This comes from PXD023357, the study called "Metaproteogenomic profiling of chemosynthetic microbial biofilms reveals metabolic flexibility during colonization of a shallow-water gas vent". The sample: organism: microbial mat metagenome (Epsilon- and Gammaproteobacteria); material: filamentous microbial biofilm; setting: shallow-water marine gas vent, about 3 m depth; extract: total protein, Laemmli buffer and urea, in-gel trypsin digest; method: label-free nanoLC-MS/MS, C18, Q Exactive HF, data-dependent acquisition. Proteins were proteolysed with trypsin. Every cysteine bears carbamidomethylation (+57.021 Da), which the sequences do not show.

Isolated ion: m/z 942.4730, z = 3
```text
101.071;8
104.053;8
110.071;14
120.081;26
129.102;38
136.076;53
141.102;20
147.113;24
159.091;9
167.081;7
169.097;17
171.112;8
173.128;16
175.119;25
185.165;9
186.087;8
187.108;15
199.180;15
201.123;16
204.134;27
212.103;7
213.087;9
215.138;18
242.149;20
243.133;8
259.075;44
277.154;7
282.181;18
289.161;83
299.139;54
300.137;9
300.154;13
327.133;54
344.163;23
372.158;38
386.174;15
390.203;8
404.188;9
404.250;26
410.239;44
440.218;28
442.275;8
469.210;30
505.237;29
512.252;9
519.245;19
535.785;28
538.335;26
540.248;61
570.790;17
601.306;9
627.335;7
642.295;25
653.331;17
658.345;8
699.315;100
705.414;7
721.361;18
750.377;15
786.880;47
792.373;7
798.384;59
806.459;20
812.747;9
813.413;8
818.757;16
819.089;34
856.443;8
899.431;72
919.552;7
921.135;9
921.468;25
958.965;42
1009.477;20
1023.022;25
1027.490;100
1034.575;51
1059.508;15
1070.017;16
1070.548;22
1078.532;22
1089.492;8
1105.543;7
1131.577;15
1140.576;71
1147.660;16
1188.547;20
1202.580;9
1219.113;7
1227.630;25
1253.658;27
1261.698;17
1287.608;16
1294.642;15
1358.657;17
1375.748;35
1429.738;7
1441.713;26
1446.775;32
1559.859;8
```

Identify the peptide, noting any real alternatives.
[Gln->pyro-Glu]-QM[Oxidation]IPALQKPSYANMIIQTVGHTDNR
Probability correct: 0.99

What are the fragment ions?
101.071 [immonium Q], 104.053 [immonium M], 110.071 [immonium H], 136.076 [immonium Y], 141.102 [int(PA-CO)], 169.097 [int(PA)], 173.128 [int(TV-CO)], 175.119 [y1], 186.087 [int(AN)], 201.123 [int(TV)], 242.149 [int(LQ)], 259.075 [b2], 282.181 [int(IPA)], 289.161 [y2], 344.163 [a3], 372.158 [b3], 386.174 [y3-H2O], 404.188 [y3], 410.239 [int(PALQ)], 469.210 [b4], 505.237 [y4], 512.252 [a5], 538.335 [int(PALQK)], 540.248 [b5], 570.790 [y10^2], 627.335 [y11^2], 642.295 [y5], 653.331 [b6], 699.315 [y6], 721.361 [b13^2], 786.880 [b14^2], 798.384 [y7], 818.757 [y22^3], 819.089 [y22^3 iso1], 899.431 [y8], 921.135 [p-CH4SO^3], 921.468 [p-CH4SO^3 iso1], 958.965 [y17^2], 1009.477 [y9-H2O], 1023.022 [y18^2], 1027.490 [y9], 1078.532 [y19-NH3^2], 1140.576 [y10], 1219.113 [y22-NH3^2], 1227.630 [y22^2], 1253.658 [y11], 1441.713 [b13]